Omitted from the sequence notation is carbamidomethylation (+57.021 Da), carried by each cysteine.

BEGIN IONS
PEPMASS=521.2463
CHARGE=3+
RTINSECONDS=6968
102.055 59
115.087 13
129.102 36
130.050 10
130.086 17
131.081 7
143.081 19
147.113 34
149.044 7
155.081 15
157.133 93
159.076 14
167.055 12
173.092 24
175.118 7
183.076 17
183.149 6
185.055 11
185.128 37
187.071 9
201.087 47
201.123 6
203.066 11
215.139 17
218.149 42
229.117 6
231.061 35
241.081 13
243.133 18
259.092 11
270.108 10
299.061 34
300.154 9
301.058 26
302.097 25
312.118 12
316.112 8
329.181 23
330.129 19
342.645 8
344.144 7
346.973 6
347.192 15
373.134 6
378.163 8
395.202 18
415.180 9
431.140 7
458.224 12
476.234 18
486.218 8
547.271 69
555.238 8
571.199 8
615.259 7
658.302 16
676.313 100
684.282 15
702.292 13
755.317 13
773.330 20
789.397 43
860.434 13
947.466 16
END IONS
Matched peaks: 102.055 = imm E, 129.102 = y1-H2O, 130.086 = y1-NH3, 131.081 = internal SA-CO, 147.113 = y1, 157.133 = a2, 159.076 = internal SA, 173.092 = internal AE-CO, 183.076 = internal AE-H2O, 185.128 = b2, 187.071 = internal DA, 201.087 = internal AE, 201.123 = y2-NH3, 203.066 = internal DD-CO, 215.139 = internal LE-CO, 218.149 = y2, 229.117 = internal LD, 231.061 = internal DD, 241.081 = internal EE-H2O, 243.133 = internal LE, 259.092 = internal EE, 300.154 = b3, 302.097 = internal DDA, 312.118 = internal EAE-H2O, 316.112 = internal DAE, 329.181 = y3-H2O, 330.129 = internal EAE, 344.144 = internal LDD, 347.192 = y3, 395.202 = y7(2+), 415.180 = b4, 431.140 = internal DDAE, 458.224 = y4-H2O, 476.234 = y4, 486.218 = b5, 547.271 = y5, 615.259 = b6, 658.302 = y6-H2O, 676.313 = y6, 684.282 = b7-H2O, 702.292 = b7, 755.317 = b8-H2O, 773.330 = b8, 789.397 = y7, 860.434 = y8, 947.466 = y9
Call: ALDDAESALEAEEAK
Probability: 99%
Error: +1.0 ppm; Intensity explained: 83%; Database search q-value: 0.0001; Observed mass: 1560.717 Da; Order not fixed by the main ion series: A1-L2

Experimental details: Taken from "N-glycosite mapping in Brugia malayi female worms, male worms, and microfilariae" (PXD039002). Taxon: Brugia malayi. Conditions of this sample: material: whole worms; time: adult male; treatment: PNGase F deglycosylation in 18O water; extract: total tryptic peptides (no enrichment). Enzyme used for proteolysis: trypsin. These spectra were measured on Q Exactive.